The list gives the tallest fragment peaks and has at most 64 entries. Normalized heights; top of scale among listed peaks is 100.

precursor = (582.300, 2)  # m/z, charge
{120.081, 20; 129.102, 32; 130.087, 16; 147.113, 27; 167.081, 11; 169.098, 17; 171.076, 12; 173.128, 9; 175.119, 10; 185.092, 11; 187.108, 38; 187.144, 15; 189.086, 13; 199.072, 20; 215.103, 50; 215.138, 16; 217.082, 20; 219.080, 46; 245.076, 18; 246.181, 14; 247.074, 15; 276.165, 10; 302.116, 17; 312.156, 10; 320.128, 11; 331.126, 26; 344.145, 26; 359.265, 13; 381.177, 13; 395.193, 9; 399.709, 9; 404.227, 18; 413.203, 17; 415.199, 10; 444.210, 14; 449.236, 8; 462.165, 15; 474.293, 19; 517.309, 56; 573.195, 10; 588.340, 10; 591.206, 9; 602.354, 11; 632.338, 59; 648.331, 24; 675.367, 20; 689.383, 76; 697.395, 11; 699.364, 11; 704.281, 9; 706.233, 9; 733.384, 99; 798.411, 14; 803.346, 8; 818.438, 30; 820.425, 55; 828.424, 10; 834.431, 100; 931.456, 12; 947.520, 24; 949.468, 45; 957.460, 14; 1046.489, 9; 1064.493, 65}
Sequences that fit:
* ESLTTDLQTR (99%)
Mods: none
Monoisotopic mass: 1162.5830 Da
Bonds covered: 8 of 9
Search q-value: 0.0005
From protein: Polycomb protein SUZ12 (SUZ12, Q15022)
Neutral mass: 1162.585 Da
Peak identities: 175.12 (y(1)), 276.17 (y(2)), 404.23 (y(3)), 517.31 (y(4)), 632.34 (y(5)), 733.38 (y(6)), 834.43 (y(7)), 947.52 (y(8)), 217.08 (b(2)), 199.07 (b(2)-H2O), 312.16 (b(3)-H2O), 413.20 (b(4)-H2O), 189.09 (a(2))
Likely also present: VDEMSQDIVK (2+, m/z 582.28): 147.11 (y(1)), 215.10 (b(2)), 246.18 (y(2)), 344.15 (b(3)), 359.27 (y(3)), 474.29 (y(4)), 602.35 (y(5)), 689.38 (y(6)), 820.43 (y(7)), 949.47 (y(8)), 1064.49 (y(9))

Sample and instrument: Source species: Homo sapiens. Sample details: strain: HEK293T; material: cells; genotype: 3x-FLAG empty vector; treatment: anti-FLAG pull-down; extract: anti-FLAG immunoprecipitation. Enzyme: trypsin. Instrument: Orbitrap Fusion (fragmentation by HCD).